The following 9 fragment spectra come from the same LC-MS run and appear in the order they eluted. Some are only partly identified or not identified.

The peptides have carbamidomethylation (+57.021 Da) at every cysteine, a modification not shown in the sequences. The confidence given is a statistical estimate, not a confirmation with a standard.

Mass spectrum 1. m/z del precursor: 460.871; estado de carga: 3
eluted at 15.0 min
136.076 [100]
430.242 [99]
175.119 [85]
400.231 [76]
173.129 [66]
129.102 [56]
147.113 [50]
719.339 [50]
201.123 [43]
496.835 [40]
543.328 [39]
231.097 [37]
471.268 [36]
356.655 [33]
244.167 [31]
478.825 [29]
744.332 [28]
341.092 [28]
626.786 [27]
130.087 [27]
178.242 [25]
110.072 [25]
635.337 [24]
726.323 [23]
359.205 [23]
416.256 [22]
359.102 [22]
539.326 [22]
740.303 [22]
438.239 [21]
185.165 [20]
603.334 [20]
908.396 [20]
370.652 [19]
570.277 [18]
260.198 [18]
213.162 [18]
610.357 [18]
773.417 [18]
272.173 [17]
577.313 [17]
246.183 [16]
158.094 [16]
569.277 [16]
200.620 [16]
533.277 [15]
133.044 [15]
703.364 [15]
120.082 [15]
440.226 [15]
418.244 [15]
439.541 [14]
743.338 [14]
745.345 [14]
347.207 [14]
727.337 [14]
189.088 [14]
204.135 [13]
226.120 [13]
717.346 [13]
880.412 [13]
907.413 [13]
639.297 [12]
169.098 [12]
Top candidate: DTDRDHFM(ox)TAR (90%)
Formula: C55H85N19O21S | Residues whose order the peaks leave open: D1-H6, F7-M8, T9-A10
Interpreted peaks:
m/z 430.242: y(4)-CH4SO
m/z 175.119: y(1)
m/z 110.072: immonium H
m/z 740.303: b(6)
m/z 370.652: b(6)^2
m/z 577.313: y(5)-CH4SO
m/z 158.094: y(1)-NH3
m/z 120.082: immonium F
m/z 439.541: prec-CH4SO^3
m/z 347.207: y(3)
m/z 189.088: a(2)

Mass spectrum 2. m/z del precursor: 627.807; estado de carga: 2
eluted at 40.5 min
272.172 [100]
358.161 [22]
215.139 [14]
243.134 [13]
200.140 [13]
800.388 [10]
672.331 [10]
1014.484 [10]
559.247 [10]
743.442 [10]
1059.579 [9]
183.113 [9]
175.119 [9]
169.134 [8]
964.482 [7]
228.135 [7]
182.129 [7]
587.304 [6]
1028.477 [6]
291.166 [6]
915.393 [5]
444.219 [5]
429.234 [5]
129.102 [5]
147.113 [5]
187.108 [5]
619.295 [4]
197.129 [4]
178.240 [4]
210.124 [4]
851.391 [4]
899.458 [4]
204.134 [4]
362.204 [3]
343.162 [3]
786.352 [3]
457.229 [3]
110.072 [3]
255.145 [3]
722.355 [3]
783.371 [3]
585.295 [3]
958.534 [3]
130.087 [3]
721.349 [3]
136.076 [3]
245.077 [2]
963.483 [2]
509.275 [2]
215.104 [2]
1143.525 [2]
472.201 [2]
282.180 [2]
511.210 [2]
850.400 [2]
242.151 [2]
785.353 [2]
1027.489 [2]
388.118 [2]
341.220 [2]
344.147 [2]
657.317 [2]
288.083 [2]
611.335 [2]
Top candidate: QVLEEM(ox)FASGK (90%)
Formula: C54H87N13O19S | Residues whose order the peaks leave open: Q1-V2, E5-M6
Interpreted peaks:
m/z 200.140: a(2)
m/z 228.135: b(2)
m/z 291.166: y(3)
m/z 129.102: y(1)-H2O
m/z 147.113: y(1)
m/z 187.108: y(2)-NH3
m/z 619.295: prec-NH3^2
m/z 210.124: b(2)-H2O
m/z 204.134: y(2)
m/z 362.204: y(4)
m/z 130.087: y(1)-NH3
m/z 721.349: y(7)-CH4SO
m/z 963.483: y(9)-CH4SO
m/z 509.275: y(5)
m/z 850.400: y(8)-CH4SO
m/z 785.353: y(7)
m/z 1027.489: y(9)
m/z 341.220: b(3)

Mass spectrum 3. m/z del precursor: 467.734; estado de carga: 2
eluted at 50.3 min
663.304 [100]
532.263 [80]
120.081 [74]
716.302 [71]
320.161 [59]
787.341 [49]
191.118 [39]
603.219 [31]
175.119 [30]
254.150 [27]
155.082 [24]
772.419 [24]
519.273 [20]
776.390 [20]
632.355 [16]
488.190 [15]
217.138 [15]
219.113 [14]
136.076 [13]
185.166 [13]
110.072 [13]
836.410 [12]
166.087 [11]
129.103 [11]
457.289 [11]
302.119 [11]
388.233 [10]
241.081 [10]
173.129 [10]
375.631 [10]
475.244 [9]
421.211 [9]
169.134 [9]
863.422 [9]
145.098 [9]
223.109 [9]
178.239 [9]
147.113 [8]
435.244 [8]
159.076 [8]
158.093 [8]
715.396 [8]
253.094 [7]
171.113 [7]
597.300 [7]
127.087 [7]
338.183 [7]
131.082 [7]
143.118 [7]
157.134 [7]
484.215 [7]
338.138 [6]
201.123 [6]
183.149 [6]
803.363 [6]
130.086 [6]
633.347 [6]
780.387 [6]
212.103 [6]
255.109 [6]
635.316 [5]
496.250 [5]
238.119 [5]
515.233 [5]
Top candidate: ASIMGWNR (99%)
Formula: C40H63N13O11S | Residues whose order the peaks leave open: W6-N7
Interpreted peaks:
m/z 663.304: y(5)
m/z 532.263: y(4)
m/z 175.119: y(1)
m/z 254.150: b(3)-H2O
m/z 776.390: y(6)
m/z 475.244: y(3)
m/z 863.422: y(7)
m/z 159.076: b(2)
m/z 158.093: y(1)-NH3
m/z 131.082: a(2)
m/z 515.233: y(4)-NH3

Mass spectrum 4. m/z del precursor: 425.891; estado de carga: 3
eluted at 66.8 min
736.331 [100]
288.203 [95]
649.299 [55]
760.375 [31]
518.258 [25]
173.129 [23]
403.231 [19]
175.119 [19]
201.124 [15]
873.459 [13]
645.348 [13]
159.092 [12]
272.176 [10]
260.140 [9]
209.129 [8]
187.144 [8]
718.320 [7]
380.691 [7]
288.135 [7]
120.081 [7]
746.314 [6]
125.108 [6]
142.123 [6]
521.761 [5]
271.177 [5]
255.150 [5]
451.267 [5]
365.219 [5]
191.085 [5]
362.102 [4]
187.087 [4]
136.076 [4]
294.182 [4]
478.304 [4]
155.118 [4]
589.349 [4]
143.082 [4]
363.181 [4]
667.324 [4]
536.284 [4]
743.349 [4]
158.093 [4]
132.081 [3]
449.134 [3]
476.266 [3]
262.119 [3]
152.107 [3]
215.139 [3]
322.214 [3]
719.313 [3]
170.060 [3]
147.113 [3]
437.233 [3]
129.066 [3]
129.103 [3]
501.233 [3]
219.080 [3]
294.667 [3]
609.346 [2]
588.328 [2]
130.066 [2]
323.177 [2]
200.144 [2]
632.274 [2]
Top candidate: VHELGMMIAFK (90%)
Formula: C58H94N14O14S2 | Residues whose order the peaks leave open: V1-G5
Interpreted peaks:
m/z 120.081: immonium F
m/z 365.219: y(3)
m/z 294.182: y(2)
m/z 478.304: y(4)
m/z 667.324: b(6)
m/z 536.284: b(5)
m/z 147.113: y(1)
m/z 129.103: y(1)-H2O
m/z 609.346: y(5)

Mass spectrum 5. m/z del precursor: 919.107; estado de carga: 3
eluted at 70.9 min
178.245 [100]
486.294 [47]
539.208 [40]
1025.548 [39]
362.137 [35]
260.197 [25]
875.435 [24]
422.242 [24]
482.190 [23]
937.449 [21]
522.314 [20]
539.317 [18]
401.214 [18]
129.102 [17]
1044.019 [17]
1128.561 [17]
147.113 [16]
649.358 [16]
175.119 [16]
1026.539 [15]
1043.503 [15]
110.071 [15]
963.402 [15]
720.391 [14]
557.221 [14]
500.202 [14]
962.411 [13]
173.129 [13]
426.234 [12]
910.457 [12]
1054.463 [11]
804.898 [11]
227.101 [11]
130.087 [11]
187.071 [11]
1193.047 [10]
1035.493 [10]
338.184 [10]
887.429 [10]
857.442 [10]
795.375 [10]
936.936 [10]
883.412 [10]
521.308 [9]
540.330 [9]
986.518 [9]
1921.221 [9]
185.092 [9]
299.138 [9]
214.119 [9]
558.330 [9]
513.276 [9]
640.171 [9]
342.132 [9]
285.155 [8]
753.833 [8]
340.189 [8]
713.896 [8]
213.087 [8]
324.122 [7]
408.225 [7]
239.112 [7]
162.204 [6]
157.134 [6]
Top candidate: (pyro)-QTEGTGINVYTHGEM(ox)LPAHAYPELK (99%)
Formula: C122H183N31O40S | Residues whose order the peaks leave open: Q1-T2, G4-T5, N8-V9, Y10-T11, H12-L16, P17-A18, P22-E23
Interpreted peaks:
m/z 486.294: y(4)
m/z 539.208: b(6)-H2O
m/z 1025.548: y(9)
m/z 260.197: y(2)
m/z 482.190: b(5)-H2O
m/z 129.102: y(1)-H2O
m/z 1128.561: y(20)^2
m/z 147.113: y(1)
m/z 649.358: y(5)
m/z 1043.503: y(18)^2
m/z 110.071: immonium H
m/z 720.391: y(6)
m/z 557.221: b(6)
m/z 500.202: b(5)
m/z 804.898: y(14)^2
m/z 130.087: y(1)-NH3
m/z 857.442: y(7)
m/z 936.936: y(16)^2
m/z 883.412: b(9)
m/z 185.092: a(2)
m/z 513.276: y(9)^2
m/z 342.132: b(3)
m/z 285.155: internal-GIN
m/z 340.189: internal-PEL
m/z 213.087: b(2)
m/z 324.122: b(3)-H2O

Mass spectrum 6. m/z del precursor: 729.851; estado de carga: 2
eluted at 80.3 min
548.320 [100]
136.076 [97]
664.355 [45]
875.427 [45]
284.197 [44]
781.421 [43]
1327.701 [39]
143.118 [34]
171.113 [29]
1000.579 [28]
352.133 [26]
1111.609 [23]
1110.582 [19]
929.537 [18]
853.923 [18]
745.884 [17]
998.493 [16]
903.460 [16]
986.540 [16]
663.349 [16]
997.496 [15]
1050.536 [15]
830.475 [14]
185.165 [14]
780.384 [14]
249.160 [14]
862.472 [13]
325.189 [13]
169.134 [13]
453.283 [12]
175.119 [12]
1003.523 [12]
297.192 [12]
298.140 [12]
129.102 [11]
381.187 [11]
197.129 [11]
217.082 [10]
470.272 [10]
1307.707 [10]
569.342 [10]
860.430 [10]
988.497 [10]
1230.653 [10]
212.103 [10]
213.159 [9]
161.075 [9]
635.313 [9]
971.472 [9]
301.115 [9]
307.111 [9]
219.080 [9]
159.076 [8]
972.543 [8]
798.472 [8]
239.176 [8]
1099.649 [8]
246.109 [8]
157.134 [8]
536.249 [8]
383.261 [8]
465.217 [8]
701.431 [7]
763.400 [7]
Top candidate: TGSYGMEALAM(ox)AIK (85%)
Formula: C62H103N15O21S2 | Residues whose order the peaks leave open: T1-G2, G5-M6, E7-K14
Interpreted peaks:
m/z 136.076: immonium Y
m/z 986.540: y(10)-CH4SO
m/z 1050.536: y(10)
m/z 862.472: y(8)
m/z 129.102: y(1)-H2O
m/z 159.076: b(2)
m/z 798.472: y(8)-CH4SO
m/z 246.109: b(3)
Likely interfering peptide: GILVVSEYPGGLKPDDPIYR, charge 3, m/z 730.06; its peaks: b(2) 171.113, y(1) 175.119, b(3) 284.197, y(4) 548.320, y(5) 663.349, y(7) 875.427, y(8) 1003.523, y(11) 1230.653, y(12) 1327.701

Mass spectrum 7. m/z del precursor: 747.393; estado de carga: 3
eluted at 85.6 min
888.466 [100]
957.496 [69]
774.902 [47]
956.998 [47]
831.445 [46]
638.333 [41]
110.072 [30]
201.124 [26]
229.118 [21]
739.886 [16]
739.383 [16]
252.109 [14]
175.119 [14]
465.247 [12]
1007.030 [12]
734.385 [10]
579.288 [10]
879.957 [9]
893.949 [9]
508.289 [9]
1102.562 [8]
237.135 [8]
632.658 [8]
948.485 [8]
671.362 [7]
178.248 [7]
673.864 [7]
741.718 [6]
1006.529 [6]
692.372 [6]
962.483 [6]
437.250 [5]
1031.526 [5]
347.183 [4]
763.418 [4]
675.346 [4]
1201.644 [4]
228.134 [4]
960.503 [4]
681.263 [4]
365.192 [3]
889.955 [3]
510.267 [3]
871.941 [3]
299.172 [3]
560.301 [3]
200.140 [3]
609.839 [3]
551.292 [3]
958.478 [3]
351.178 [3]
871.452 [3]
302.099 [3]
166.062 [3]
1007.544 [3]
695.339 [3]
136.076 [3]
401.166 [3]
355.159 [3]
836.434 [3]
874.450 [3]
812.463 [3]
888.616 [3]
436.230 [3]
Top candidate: DLVHNLAMQVAASRPEYVAR (99%)
Formula: C97H158N30O29S | Residues whose order the peaks leave open: D1-L2, A11-R14, P15-E16, V18-A19
Interpreted peaks:
m/z 888.466: y(16)^2
m/z 957.496: y(17)^2 iso1
m/z 774.902: y(14)^2
m/z 956.998: y(17)^2
m/z 831.445: y(15)^2
m/z 638.333: y(17)^3
m/z 110.072: immonium H
m/z 201.124: a(2)
m/z 229.118: b(2)
m/z 739.886: y(13)^2 iso1
m/z 739.383: y(13)^2
m/z 252.109: internal-HN
m/z 175.119: y(1)
m/z 465.247: b(4)
m/z 1007.030: y(18)^2 iso1
m/z 734.385: y(6)
m/z 579.288: b(5)
m/z 879.957: y(16)-NH3^2
m/z 508.289: y(4)
m/z 1102.562: y(10)-NH3
m/z 237.135: internal-VH
m/z 948.485: b(17)^2
m/z 673.864: y(12)^2
m/z 741.718: prec-NH3^3
m/z 1006.529: y(18)^2
m/z 692.372: b(6)
m/z 437.250: a(4)
m/z 1031.526: y(9)-NH3
m/z 763.418: b(7)
m/z 675.346: b(6)-NH3
m/z 1201.644: y(11)-NH3
m/z 228.134: internal-NL
m/z 365.192: internal-HNL
m/z 299.172: internal-NLA
m/z 560.301: y(10)^2
m/z 200.140: internal-NL-CO
m/z 609.839: y(11)^2
m/z 551.292: y(10)-H2O^2
m/z 351.178: internal-VHN
m/z 136.076: immonium Y
m/z 436.230: internal-HNLA

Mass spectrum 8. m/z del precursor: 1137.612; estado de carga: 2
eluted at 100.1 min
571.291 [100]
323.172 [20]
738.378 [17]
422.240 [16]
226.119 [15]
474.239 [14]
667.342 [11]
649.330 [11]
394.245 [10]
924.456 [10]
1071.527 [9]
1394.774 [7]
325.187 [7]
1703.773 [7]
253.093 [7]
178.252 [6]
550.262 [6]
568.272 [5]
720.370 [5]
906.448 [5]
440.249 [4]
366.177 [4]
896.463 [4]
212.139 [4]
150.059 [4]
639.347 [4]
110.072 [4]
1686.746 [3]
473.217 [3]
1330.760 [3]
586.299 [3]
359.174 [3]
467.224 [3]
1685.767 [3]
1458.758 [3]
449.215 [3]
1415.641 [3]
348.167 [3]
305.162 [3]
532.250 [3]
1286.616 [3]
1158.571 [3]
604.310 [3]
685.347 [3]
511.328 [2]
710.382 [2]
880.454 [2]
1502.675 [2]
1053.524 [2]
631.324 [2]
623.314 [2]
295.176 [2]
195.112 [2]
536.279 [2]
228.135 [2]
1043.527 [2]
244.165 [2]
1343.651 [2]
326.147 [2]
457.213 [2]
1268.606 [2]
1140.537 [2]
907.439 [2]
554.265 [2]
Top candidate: LSAGAGFIVPITGAIM(ox)TM(ox)PGLPK (60%)
Interpreted peaks:
m/z 1394.774: y(14)-CH4SO
m/z 906.448: y(8)
m/z 586.299: b(7)-H2O
m/z 1458.758: y(14)
m/z 604.310: b(7)
m/z 511.328: y(5)
m/z 244.165: y(2)

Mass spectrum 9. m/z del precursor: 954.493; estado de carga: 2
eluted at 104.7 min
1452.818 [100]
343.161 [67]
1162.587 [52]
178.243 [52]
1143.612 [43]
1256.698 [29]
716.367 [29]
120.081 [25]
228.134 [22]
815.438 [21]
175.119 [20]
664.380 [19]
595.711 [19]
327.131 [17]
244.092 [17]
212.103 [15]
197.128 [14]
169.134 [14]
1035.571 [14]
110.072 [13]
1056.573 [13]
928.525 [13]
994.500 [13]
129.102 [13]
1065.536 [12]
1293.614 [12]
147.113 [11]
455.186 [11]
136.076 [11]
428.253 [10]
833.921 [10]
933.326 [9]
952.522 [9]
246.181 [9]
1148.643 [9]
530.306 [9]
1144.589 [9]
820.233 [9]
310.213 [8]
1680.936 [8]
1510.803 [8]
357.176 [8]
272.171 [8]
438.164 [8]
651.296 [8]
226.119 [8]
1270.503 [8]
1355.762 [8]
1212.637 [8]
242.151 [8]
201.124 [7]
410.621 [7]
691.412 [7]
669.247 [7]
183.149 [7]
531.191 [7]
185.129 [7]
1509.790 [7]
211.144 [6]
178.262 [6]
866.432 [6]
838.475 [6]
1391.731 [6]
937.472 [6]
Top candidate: AGIPNDQLM(ox)NFANFLVK (90%)
Formula: C86H134N22O25S | Residues whose order the peaks leave open: A1-I3, P4-Q7, L8-M9, A12-L15
Interpreted peaks:
m/z 120.081: immonium F
m/z 129.102: y(1)-H2O
m/z 147.113: y(1)
m/z 833.921: y(14)^2
m/z 952.522: y(8)
m/z 246.181: y(2)
m/z 1148.643: y(10)-CH4SO
m/z 1212.637: y(10)
m/z 242.151: b(3)
m/z 691.412: y(6)
m/z 838.475: y(7)
m/z 1391.731: y(12)-CH4SO

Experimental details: Origin (species): Moorella thermoacetica ATCC 39073. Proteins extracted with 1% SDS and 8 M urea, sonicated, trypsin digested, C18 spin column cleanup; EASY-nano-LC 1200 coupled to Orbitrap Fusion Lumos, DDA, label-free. Conditions of this sample: strain: ATCC 39073. Digested with trypsin. Acquisition details: instrument Orbitrap Fusion Lumos, fragmentation HCD.